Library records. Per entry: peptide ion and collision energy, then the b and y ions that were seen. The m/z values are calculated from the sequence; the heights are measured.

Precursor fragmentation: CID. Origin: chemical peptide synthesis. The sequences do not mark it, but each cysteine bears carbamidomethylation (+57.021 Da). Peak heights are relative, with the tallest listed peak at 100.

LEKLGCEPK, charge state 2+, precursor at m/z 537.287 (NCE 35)
BEGIN PEAKS
242.660/1 (b4++)
243.134/9 (b2)
244.166/30 (y2)
267.123/1 (y4++)
271.171/1 (b5++)
351.186/1 (b6++)
352.176/1 (y6++)
371.229/9 (b3)
373.208/1 (y3)
416.223/100 (y7++)
464.234/1 (b8++)
480.745/19 (y8++)
484.313/37 (b4)
533.239/1 (y4)
541.334/1 (b5)
590.260/76 (y5)
701.365/3 (b6)
703.344/86 (y6)
830.408/38 (b7)
831.439/57 (y7)
927.460/1 (b8)
960.482/2 (y8)
END PEAKS

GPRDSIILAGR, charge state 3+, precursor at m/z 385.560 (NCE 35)
BEGIN PEAKS
155.081/1 (b2)
156.095/1 (b3++)
175.119/2 (y1)
208.634/21 (y4++)
213.608/1 (b4++)
232.140/27 (y2)
257.124/1 (b5++)
265.176/40 (y5++)
303.178/57 (y3)
311.183/1 (b3)
313.666/20 (b6++)
321.719/1 (y6++)
365.235/1 (y7++)
370.208/100 (b7++)
416.262/79 (y4)
426.751/52 (b8++)
462.269/48 (b9++)
490.780/1 (b10++)
500.799/1 (y9++)
513.242/1 (b5)
529.346/21 (y5)
626.326/30 (b6)
642.430/1 (y6)
729.462/1 (y7)
739.410/17 (b7)
852.494/1 (b8)
END PEAKS

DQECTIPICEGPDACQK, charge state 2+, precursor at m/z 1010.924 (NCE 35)
BEGIN PEAKS
373.135/2 (b3)
435.202/1 (y3)
506.239/2 (y4)
533.166/1 (b4)
589.252/1 (y10++)
621.266/2 (y5)
634.214/2 (b5)
637.779/1 (y11++)
694.321/1 (y12++)
718.319/2 (y6)
747.298/12 (b6)
775.340/6 (y7)
824.860/1 (y14++)
844.351/1 (b7)
889.381/3 (y15++)
904.383/2 (y8)
953.411/6 (y16++)
957.435/5 (b8)
1064.414/10 (y9)
1117.465/1 (b9)
1177.498/1 (y10)
1246.508/2 (b10)
1274.550/100 (y11)
1303.529/1 (b11)
1387.634/3 (y12)
1400.582/1 (b12)
1488.682/1 (y13)
1515.609/1 (b13)
1586.646/1 (b14)
1648.713/1 (y14)
1746.677/1 (b15)
1777.755/1 (y15)
1874.735/1 (b16)
END PEAKS

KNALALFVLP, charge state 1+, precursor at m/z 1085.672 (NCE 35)
BEGIN PEAKS
314.182/1 (b3)
328.223/1 (y3)
427.266/1 (b4)
498.303/1 (b5)
588.376/1 (y5)
611.388/4 (b6)
659.413/1 (y6)
758.456/5 (b7)
772.497/1 (y7)
843.534/1 (y8)
857.524/27 (b8)
957.577/1 (y9)
970.608/100 (b9)
END PEAKS

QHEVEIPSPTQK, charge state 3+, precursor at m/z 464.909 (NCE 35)
BEGIN PEAKS
147.113/1 (y1)
198.087/1 (b3++)
237.140/1 (y4++)
247.622/1 (b4++)
266.125/1 (b2)
275.171/1 (y2)
280.656/1 (y5++)
312.143/2 (b5++)
329.182/100 (y6++)
368.685/41 (b6++)
376.219/1 (y3)
385.724/7 (y7++)
395.167/2 (b3)
417.211/6 (b7++)
450.245/1 (y8++)
473.272/5 (y4)
494.236/1 (b4)
560.304/4 (y5)
564.301/1 (y10++)
623.278/28 (b5)
657.357/62 (y6)
736.362/52 (b6)
770.441/1 (y7)
833.415/1 (b7)
899.483/1 (y8)
920.447/1 (b8)
1017.500/1 (b9)
END PEAKS

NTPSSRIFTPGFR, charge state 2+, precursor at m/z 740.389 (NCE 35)
BEGIN PEAKS
216.098/2 (b2)
313.151/2 (b3)
322.162/5 (b6++)
322.187/5 (y2)
362.692/5 (y6++)
379.209/7 (y3)
400.183/4 (b4)
419.235/4 (y7++)
452.238/7 (b8++)
476.262/99 (y4)
487.215/4 (b5)
497.285/11 (y8++)
540.801/13 (y9++)
551.288/3 (b10++)
577.309/38 (y5)
584.317/16 (y10++)
632.844/93 (y11++)
643.316/31 (b6)
653.333/21 (b12++)
683.367/27 (y12++)
724.378/100 (y6)
756.400/7 (b7)
837.462/61 (y7)
903.468/27 (b8)
993.563/2 (y8)
1004.516/75 (b9)
1080.595/4 (y9)
1101.569/3 (b10)
1158.590/12 (b11)
1167.627/4 (y10)
1264.680/3 (y11)
1305.659/58 (b12)
END PEAKS

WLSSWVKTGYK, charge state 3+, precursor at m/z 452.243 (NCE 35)
BEGIN PEAKS
147.113/1 (y1)
184.102/1 (y3++)
234.626/1 (y4++)
298.674/4 (y5++)
300.171/9 (b2)
310.176/1 (y2)
348.208/3 (y6++)
367.198/2 (y3)
387.203/1 (b3)
444.242/1 (b7++)
468.245/5 (y4)
474.235/1 (b4)
484.764/4 (y8++)
528.280/100 (y9++)
584.822/33 (y10++)
596.340/2 (y5)
604.809/15 (b10++)
660.314/1 (b5)
695.409/3 (y6)
759.382/1 (b6)
881.488/1 (y7)
887.477/1 (b7)
968.520/1 (y8)
988.525/1 (b8)
1045.547/1 (b9)
END PEAKS

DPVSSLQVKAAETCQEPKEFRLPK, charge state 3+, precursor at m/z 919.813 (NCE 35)
BEGIN PEAKS
312.155/4 (b3)
357.250/4 (y3)
395.235/1 (y6++)
399.187/4 (b4)
459.282/3 (y7++)
477.766/1 (b9++)
486.219/2 (b5)
507.808/18 (y8++)
513.285/4 (b10++)
513.351/4 (y4)
572.330/1 (y9++)
599.304/8 (b6)
613.325/3 (b12++)
636.359/8 (y10++)
660.419/15 (y5)
663.849/1 (b13++)
716.374/6 (y11++)
727.362/18 (b7)
766.898/23 (y12++)
789.462/18 (y6)
807.893/8 (b15++)
826.430/30 (b8)
831.419/7 (y13++)
866.938/32 (y14++)
872.415/7 (b16++)
902.457/57 (y15++)
954.525/3 (b9)
966.504/64 (y16++)
984.988/5 (b18++)
1014.609/38 (y8)
1016.038/46 (y17++)
1025.563/5 (b10)
1049.510/14 (b19++)
1080.068/50 (y18++)
1096.600/5 (b11)
1143.652/9 (y9)
1180.126/16 (y20++)
1201.094/11 (b21++)
1223.642/100 (y21++)
1225.642/10 (b12)
1257.636/13 (b22++)
1271.711/3 (y10)
1273.176/8 (y22++)
1306.163/10 (b23++)
1321.702/1 (y23++)
1326.690/7 (b13)
1431.741/1 (y11)
1486.721/1 (b14)
1532.789/3 (y12)
1614.779/1 (b15)
1661.832/1 (y13)
1732.869/2 (y14)
1743.822/6 (b16)
1803.906/1 (y15)
END PEAKS

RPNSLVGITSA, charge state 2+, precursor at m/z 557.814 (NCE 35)
BEGIN PEAKS
177.087/8 (y2)
254.161/5 (b2)
278.135/41 (y3)
334.198/1 (b6++)
362.709/1 (b7++)
368.204/1 (b3)
391.219/1 (y4)
419.251/13 (b8++)
448.240/17 (y5)
469.775/37 (b9++)
513.291/30 (b10++)
547.309/8 (y6)
568.320/7 (b5)
660.393/1 (y7)
667.389/30 (b6)
724.410/5 (b7)
747.425/1 (y8)
837.494/100 (b8)
861.468/3 (y9)
938.542/31 (b9)
958.520/1 (y10)
1025.574/1 (b10)
END PEAKS